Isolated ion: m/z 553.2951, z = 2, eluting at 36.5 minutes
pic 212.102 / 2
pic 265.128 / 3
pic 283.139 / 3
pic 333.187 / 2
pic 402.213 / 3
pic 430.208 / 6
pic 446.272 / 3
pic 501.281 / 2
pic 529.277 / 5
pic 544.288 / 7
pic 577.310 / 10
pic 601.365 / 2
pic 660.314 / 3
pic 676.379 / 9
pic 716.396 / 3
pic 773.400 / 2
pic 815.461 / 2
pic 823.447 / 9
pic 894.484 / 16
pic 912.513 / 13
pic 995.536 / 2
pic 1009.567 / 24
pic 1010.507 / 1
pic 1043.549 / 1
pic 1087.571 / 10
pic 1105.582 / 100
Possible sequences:
1. QT[Dehydrated]AFVMLTGR (confidence 75%)
2. other (confidence 25%)
Identified fragments:
333.187 y3
446.272 y4
577.310 y5
676.379 y6
823.447 y7
894.484 y8
212.102 b2
283.139 b3
430.208 b4
529.277 b5
660.314 b6
773.400 b7
265.128 b3-H2O
402.213 a4
501.281 a5
544.288 parent-H2O++
1105.582 parent

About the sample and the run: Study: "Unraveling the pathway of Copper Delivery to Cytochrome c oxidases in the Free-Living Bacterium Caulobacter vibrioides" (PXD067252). Sample organism: Caulobacter vibrioides NA1000. The protein sample was treated with trypsin for digestion. Instrument = timsTOF Pro.